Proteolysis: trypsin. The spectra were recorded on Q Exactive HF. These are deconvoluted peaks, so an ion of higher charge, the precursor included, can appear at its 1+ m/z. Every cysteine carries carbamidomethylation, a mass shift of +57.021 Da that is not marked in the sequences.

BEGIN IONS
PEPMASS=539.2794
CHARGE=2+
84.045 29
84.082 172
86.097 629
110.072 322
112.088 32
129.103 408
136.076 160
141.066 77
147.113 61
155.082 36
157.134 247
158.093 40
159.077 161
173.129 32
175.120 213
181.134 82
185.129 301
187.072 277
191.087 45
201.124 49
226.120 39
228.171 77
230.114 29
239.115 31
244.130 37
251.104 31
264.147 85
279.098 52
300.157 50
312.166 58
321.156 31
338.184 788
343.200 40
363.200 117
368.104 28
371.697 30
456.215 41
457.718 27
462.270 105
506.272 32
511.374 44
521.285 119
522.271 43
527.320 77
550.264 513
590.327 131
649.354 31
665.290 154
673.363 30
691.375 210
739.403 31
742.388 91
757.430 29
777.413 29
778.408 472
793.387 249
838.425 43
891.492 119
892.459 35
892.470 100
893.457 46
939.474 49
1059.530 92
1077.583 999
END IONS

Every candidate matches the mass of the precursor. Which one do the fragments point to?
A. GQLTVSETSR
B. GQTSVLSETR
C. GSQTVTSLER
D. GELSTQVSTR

D (GELSTQVSTR).

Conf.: 0.99
Peak annotations:
y(1) +R	175.120
y(3) +ST	363.200
y(4) +V	462.270
y(5) +Q	590.327
y(6) +T	691.375
y(7) +S	778.408
y(8) +L	891.492
b(2) +GE	187.072
b(3) +L	300.157
y(1)-NH3	158.093
y(6)-H2O	673.363
a(2)	159.077
immonium E-H2O	84.045
immonium L/I	86.097
immonium R-NH3	112.088